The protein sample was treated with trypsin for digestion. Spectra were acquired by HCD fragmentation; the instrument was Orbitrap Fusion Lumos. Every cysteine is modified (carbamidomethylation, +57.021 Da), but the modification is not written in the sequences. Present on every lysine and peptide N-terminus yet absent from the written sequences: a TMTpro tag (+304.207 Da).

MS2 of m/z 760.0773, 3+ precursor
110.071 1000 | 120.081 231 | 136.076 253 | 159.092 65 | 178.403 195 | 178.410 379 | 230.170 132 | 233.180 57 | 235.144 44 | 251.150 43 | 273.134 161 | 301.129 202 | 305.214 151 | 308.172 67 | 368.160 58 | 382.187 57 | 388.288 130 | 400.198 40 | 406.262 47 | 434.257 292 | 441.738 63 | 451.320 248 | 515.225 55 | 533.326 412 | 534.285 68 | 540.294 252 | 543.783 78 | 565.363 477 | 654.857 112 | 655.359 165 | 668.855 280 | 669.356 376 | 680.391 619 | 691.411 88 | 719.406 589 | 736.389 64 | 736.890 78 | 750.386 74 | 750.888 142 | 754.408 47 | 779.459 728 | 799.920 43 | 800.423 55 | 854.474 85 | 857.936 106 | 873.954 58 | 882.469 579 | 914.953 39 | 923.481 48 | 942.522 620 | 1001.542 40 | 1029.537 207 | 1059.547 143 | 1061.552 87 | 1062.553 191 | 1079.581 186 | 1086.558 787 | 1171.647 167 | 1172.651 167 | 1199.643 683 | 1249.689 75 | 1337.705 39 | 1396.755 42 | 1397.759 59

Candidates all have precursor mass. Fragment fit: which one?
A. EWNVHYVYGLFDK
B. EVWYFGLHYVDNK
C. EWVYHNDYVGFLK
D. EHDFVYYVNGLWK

Candidate B: EVWYFGLHYVDNK. Totals of matched b and y ions: 3 for A, 19 for B, 5 for C and 3 for D.

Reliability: firm
Assignments: 110.071 [immonium H]; 1086.558 [b6]; 779.459 [y4]; 1199.643 [b7]; 942.522 [y5]; 680.391 [y3]; 719.406 [b3]; 882.469 [b4]; 565.363 [y2]; 533.326 [b2]; 669.356 [b8++ isotope]; 434.257 [b1]; 668.855 [b8++]; 136.076 [immonium Y]; 540.294 [y6++]; 451.320 [y1]; 120.081 [immonium F]; 1029.537 [b5]; 301.129 [internal-HY]; 1062.553 [y6-NH3]; 1079.581 [y6]; 1172.651 [a7 isotope]; 1171.647 [a7]; 273.134 [internal-HY-CO]; 305.214 [tag ion]; 691.411 [a3]; 854.474 [a4]; 1249.689 [y8]; 750.386 [b9++]; 308.172 [internal-GLH]; 159.092 [immonium W]; 1397.759 [y9 isotope]; 368.160 [internal-YFG]; 800.423 [b10++ isotope]; 515.225 [internal-HYVD]; 406.262 [a1]; 754.408 [precursor-NH3+++]; 251.150 [internal-LH]; 799.920 [b10++]; 1396.755 [y9]; 1001.542 [a5]; 400.198 [internal-HYV]